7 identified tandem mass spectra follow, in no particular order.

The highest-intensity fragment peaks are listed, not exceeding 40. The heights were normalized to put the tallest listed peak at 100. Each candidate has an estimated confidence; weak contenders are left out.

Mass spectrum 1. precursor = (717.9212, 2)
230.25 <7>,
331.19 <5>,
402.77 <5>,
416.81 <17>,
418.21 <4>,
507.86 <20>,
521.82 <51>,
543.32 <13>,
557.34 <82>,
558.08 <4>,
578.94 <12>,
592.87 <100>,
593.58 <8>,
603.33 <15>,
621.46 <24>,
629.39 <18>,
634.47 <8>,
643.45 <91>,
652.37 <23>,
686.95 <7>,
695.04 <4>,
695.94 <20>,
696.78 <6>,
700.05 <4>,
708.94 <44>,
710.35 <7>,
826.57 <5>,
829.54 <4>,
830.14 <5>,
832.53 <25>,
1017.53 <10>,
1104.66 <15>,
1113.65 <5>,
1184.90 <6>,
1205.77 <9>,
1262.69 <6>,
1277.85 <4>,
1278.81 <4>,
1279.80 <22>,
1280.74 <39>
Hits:
- [TMT6plex]-TSGK[TMT6plex]PIAATM (almost certain)
Share of listed intensity explained: 60% | Backbone bonds with an ion: 7 of 9
Ion assignments:
y6	603.33
y8	1017.53
y9	1104.66
b1	331.19
b2	418.21
b4	832.53
b6^2+	521.82
b7	1113.65
b7^2+	557.34
b8	1184.90
b8^2+	592.87
b9^2+	643.45
precursor-H2O^2+	708.94

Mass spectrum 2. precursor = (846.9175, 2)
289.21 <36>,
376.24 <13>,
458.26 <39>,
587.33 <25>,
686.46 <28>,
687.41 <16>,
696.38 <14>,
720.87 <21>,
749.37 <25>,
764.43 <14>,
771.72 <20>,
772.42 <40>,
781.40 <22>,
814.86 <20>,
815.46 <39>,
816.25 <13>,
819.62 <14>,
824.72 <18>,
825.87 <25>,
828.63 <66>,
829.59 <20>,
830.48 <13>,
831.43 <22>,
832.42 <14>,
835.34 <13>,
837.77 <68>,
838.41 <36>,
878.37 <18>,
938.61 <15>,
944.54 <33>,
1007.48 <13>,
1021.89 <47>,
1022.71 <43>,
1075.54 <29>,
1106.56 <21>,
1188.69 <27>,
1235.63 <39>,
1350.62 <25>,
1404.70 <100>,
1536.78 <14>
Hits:
- [TMT6plex]-IDEVEEMLTN[Deamidated]NR (almost certain)
Share of listed intensity explained: 50% | Backbone bonds with an ion: 9 of 11
Ion assignments:
y2	289.21
y6	749.37
y7	878.37
y8	1007.48
y9	1106.56
y10	1235.63
y11	1350.62
b2	458.26
b3	587.33
b4	686.46
b5	815.46
b6	944.54
b7	1075.54
b8	1188.69
b10	1404.70
precursor-H2O^2+	837.77

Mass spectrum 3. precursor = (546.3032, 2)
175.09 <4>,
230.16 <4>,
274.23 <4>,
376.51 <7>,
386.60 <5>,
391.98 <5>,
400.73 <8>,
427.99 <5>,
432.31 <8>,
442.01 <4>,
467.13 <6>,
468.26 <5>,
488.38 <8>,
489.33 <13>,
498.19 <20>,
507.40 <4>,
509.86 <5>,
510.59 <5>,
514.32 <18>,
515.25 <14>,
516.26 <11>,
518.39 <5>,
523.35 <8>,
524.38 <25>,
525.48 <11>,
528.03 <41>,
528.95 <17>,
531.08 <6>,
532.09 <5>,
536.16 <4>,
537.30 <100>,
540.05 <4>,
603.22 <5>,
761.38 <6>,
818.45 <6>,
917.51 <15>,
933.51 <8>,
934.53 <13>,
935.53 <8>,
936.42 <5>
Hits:
- [TMT6plex]-TTGNNTVR (almost certain)
Share of listed intensity explained: 35% | Backbone bonds with an ion: 4 of 7
Ion assignments:
y1	175.09
y2	274.23
y7	761.38
b2	432.31
b6	818.45
b7	917.51
b3 or y4	489.33
precursor-H2O^2+	537.30

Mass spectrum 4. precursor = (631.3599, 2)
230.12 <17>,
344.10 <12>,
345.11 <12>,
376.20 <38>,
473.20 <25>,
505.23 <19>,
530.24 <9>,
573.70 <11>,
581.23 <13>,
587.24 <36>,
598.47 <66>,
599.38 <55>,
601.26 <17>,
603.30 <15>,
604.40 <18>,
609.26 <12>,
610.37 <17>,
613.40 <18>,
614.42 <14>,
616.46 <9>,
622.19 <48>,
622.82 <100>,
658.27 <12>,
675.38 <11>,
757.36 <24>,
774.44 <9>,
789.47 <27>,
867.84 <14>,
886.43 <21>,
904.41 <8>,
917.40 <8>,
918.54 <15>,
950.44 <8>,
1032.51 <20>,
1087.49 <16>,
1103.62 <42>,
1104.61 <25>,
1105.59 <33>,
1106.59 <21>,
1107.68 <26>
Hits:
- [TMT6plex]-NENAVEK[TMT6plex] (almost certain)
Share of listed intensity explained: 33% | Backbone bonds with an ion: 6 of 6
Ion assignments:
y1	376.20
y2	505.23
y3	604.40
y4	675.38
y5	789.47
y6	918.54
b1	344.10
b2	473.20
b3	587.24
b4	658.27
b5	757.36
b6	886.43
precursor-H2O^2+	622.19

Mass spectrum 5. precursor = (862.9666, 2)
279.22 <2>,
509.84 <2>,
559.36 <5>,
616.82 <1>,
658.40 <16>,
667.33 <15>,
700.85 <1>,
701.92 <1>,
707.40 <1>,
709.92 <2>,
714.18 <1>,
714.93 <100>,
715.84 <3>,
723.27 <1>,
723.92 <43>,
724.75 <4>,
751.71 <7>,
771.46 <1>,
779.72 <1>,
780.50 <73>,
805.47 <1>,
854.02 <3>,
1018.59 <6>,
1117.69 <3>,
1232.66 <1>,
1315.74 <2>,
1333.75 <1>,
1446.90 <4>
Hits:
- [TMT6plex]-FAEVENVVDTILF (highly likely)
Share of listed intensity explained: 15% | Backbone bonds with an ion: 6 of 12
Ion assignments:
y2	279.22
b5	805.47
b7	1018.59
b8	1117.69
b9	1232.66
b10	1333.75
b11	1446.90
b3-H2O	559.36
b4-H2O	658.40
b10-H2O	1315.74
precursor-H2O^2+	854.02

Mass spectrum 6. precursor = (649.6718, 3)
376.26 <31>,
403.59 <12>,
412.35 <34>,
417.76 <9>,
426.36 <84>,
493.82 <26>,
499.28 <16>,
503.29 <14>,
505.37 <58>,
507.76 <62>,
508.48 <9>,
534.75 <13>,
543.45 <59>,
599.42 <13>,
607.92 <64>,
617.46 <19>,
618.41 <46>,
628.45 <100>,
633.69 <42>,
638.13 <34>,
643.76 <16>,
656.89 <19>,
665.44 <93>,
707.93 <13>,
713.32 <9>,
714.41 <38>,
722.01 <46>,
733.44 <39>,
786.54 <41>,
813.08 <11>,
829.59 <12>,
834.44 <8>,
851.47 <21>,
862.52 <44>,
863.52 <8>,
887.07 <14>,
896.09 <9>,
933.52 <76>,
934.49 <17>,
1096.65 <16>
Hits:
- [TMT6plex]-C[Carbamidomethyl]IPNHYAEDLEK[TMT6plex] (almost certain)
Share of listed intensity explained: 71% | Backbone bonds with an ion: 9 of 11
Ion assignments:
y1	376.26
y2	505.37
y3	618.41
y4	733.44
y5	862.52
y6	933.52
y7	1096.65
y8^2+	617.46
b2	503.29
b4	714.41
b5	851.47
b5^2+	426.36
b6^2+	507.76
b7^2+	543.45
b8^2+	607.92
b9^2+	665.44
b10^2+	722.01
b11^2+	786.54
b5-NH3	834.44
b7-NH3^2+ or b7-H2O^2+	534.75
b10-NH3^2+ or b10-H2O^2+	713.32
precursor-H2O^3+	643.76
y5 13C	863.52
y6 13C	934.49

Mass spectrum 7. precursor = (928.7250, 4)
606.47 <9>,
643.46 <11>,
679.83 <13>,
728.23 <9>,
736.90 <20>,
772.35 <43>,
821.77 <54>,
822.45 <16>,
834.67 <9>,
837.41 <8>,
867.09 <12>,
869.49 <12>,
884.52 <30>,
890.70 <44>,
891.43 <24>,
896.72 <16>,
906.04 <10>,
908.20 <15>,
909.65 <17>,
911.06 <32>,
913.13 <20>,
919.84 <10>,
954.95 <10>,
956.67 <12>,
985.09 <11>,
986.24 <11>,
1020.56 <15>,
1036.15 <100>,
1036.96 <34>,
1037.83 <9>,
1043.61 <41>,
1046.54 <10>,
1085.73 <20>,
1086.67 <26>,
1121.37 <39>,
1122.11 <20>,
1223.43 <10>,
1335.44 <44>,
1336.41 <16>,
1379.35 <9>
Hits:
- [TMT6plex]-VSVQLEASPAFLAVPEK[TMT6plex]EQETYC[Carbamidomethyl]IC[Carbamidomethyl]GN[Deamidated]GR (highly likely)
Share of listed intensity explained: 47% | Backbone bonds with an ion: 8 of 28
Ion assignments:
y7	837.41
y15^2+	1036.15
y16^2+	1085.73
y17^2+	1121.37
y19^3+	834.67
y21^2+	1335.44
y21^3+	890.70
y22^3+	919.84
b4	643.46
b7	956.67
b8	1043.61
b14^2+	821.77
y11^2+ or b11^2+	679.83

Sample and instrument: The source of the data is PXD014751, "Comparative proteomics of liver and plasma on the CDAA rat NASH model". The sample comes from Rattus norvegicus. The sample: strain: Han Wistar (RjHan:WI); time: 12 weeks on diet; diet: CDAA and CSAA animals mixed in one TMT plex. The peptides result from digestion with trypsin. Spectra were acquired by CID fragmentation; the instrument was Orbitrap Fusion Lumos. MS2 resolution: low (0.5 m/z tolerance).